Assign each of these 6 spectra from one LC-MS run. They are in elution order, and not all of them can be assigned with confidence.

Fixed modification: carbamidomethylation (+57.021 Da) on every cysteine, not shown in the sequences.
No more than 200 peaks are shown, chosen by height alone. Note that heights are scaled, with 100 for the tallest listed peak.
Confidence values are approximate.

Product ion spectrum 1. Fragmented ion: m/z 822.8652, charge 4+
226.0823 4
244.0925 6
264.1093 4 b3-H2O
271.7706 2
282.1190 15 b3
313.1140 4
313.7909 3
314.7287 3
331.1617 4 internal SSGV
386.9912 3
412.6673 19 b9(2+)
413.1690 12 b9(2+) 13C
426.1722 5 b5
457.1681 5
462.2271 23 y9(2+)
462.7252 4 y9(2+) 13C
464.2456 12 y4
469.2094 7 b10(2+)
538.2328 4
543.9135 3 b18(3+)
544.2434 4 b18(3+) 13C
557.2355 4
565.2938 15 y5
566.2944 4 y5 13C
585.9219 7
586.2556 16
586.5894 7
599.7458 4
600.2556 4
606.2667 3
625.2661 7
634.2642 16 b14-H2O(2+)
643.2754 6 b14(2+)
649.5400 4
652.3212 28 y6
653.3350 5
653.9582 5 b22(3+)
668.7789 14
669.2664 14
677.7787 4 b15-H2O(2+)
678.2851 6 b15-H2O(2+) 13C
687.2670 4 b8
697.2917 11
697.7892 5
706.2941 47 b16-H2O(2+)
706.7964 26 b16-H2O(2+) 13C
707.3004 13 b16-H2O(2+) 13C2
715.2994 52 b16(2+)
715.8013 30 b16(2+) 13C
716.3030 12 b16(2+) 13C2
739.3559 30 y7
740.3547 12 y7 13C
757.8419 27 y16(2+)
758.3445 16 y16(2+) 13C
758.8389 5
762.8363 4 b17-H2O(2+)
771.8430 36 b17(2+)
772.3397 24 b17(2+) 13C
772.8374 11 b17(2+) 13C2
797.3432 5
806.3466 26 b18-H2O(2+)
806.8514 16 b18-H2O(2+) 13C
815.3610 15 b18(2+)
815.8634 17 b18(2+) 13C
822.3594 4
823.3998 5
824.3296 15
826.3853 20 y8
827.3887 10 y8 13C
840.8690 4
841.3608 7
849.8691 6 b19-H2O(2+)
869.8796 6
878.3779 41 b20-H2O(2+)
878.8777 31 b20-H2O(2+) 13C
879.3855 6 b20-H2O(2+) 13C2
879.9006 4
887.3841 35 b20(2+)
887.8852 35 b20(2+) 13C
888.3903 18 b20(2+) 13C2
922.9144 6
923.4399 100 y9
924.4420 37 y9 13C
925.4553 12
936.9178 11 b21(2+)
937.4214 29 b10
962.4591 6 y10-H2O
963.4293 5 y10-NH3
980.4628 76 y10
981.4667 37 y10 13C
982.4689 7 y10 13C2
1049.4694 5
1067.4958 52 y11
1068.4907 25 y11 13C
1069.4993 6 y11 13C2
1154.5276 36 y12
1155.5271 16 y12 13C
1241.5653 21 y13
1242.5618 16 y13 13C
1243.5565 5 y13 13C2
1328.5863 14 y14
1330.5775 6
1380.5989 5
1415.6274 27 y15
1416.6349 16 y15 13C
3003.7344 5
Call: SGHGSSSSHISSSSSGLSSGVSSSSSGPSSSTSTTR via the M+1 peak
Confidence: confident
Modified residues: none; Elemental formula: C125H207N43O61; Matched intensity: 85%; Protein's organism: Salmo salar; Observed mass: 3287.432 Da (M+1 peak)

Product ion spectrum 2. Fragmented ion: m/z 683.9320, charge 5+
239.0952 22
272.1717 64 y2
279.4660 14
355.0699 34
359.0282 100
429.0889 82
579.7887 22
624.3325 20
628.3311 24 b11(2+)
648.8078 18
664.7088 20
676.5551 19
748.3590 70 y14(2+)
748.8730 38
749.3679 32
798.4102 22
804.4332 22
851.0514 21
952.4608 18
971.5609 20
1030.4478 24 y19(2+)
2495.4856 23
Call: HYKANGLSWVVVGDDNYGEGSSREHAALEPR via the M+2 peak
Confidence: possible
Observed mass: 3414.624 Da (M+2 peak)

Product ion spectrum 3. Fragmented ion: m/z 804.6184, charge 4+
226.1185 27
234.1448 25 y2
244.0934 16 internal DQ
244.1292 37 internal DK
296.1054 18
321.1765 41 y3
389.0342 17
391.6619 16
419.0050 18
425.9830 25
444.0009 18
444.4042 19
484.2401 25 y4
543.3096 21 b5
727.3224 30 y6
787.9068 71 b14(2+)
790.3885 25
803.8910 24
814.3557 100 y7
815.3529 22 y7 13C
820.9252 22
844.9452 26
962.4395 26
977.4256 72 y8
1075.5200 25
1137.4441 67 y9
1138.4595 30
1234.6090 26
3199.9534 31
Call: SLVDKPFSTKDDQLLCTECYSNEYSSK via the M+1 peak
Confidence: possible
Lower-ranked matches: SLVDKPFSTKDDQLICTECYSNEYSSK via the M+1 peak - possible
The I/L forms fit the peaks equally well.
Observed mass: 3214.444 Da (M+1 peak)

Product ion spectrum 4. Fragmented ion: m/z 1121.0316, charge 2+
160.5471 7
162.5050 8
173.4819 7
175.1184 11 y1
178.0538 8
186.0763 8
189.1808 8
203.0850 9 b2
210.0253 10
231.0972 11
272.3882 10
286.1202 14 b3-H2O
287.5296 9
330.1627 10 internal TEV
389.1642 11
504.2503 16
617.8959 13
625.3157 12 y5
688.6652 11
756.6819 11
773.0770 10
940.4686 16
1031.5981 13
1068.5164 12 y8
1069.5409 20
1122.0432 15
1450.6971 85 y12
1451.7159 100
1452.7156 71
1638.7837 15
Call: MATEVAADPLGDEWKGYMVR via the M+2 peak
Confidence: probable
Modified residues: none; Elemental formula: C98H151N25O31S2; Matched intensity: 27%; Observed mass: 2240.049 Da (M+2 peak)

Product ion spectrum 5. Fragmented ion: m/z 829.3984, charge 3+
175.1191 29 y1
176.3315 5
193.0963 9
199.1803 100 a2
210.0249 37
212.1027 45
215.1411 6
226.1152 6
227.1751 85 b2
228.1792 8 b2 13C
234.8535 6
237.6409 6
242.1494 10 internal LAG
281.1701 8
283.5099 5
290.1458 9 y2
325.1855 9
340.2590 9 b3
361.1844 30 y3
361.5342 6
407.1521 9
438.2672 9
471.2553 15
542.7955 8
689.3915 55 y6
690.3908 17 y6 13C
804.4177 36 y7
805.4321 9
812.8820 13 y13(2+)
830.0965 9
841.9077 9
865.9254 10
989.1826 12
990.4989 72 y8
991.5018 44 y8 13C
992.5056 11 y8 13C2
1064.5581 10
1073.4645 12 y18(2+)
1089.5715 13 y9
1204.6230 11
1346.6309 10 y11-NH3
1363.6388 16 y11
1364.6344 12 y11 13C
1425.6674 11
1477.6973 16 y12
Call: LLLAGYDDFNCNVWDSLKADR via the M+1 peak
Confidence: confident
Modified residues: only the fixed ones; Elemental formula: C110H165N29O35S; Matched intensity: 69%; Observed mass: 2485.173 Da (M+1 peak)

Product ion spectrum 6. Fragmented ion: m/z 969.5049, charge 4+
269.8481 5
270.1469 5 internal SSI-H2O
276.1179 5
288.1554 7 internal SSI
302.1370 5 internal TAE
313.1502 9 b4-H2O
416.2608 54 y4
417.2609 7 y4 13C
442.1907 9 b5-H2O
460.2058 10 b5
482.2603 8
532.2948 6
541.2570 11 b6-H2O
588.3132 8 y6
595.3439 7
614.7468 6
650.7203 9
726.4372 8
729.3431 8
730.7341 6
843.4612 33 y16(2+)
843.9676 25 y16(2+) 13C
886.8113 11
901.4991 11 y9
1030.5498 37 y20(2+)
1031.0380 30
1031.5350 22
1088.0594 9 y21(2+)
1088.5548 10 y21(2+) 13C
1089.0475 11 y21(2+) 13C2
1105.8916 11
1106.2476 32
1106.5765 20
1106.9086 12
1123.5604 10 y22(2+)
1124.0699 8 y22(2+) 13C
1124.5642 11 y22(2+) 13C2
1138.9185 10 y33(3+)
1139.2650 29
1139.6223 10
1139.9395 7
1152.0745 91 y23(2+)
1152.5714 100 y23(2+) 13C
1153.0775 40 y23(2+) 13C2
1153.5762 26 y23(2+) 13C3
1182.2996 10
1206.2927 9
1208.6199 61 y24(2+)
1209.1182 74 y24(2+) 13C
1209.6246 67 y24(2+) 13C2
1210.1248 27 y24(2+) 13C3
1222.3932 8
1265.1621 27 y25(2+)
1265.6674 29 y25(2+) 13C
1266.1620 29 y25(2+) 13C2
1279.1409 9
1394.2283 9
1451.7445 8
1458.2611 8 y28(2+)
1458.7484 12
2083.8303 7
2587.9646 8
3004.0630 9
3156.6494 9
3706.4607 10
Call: TGTAEVSSILEEKILGADTSADLEETGRVLSIGDGIAR via the M+1 peak
Confidence: probable
Modified residues: none; Elemental formula: C163H277N45O63; Matched intensity: 71%; Observed mass: 3873.990 Da (M+1 peak)

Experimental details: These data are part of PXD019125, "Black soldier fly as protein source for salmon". Sampled organism(s): Salmo salar. The study tested how diets with graded levels of black soldier fly larvae meal or paste, replacing part of the protein of a fishmeal and plant protein control diet, affect gut health, immune response and the skin mucus proteome of pre-smolt Atlantic salmon. Seven diets (two controls, three larvae meal levels, two larvae paste levels) were fed to triplicate tanks for seven weeks, and skin mucus from three fish per diet was analysed by label-free proteomics. Sample conditions: material: skin mucus; time: 7 weeks of feeding. Digestion enzyme: trypsin. Acquisition: HCD on Q Exactive.